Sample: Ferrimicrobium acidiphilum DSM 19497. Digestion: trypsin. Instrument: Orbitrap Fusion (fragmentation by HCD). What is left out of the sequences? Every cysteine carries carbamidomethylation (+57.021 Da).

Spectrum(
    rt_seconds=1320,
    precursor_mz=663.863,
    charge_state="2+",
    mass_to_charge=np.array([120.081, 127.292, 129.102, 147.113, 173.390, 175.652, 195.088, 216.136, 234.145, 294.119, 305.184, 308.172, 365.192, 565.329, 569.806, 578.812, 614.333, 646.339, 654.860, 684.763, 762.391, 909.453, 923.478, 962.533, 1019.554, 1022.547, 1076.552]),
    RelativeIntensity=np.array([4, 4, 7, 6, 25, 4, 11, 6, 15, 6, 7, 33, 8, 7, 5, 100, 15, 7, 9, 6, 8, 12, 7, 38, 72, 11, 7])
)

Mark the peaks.
147.113 y1+ | 234.145 y2+ | 305.184 y3+ | 565.329 y5+ | 962.533 y9+ | 1019.554 y10+ | 578.812 y11++ | 614.333 y12++ | 308.172 b3+ | 365.192 b4+ | 762.391 b8+ | 909.453 b9+ | 1022.547 b10+ | 129.102 y1-H2O+ | 216.136 y2-H2O+ | 569.806 y11-H2O++ | 1076.552 b11-NH3+ | 654.860 precursor-H2O++ | 195.088 int(HG) | 120.081 Imm-F

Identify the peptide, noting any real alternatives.
VAHGPTQAFLASK, 99%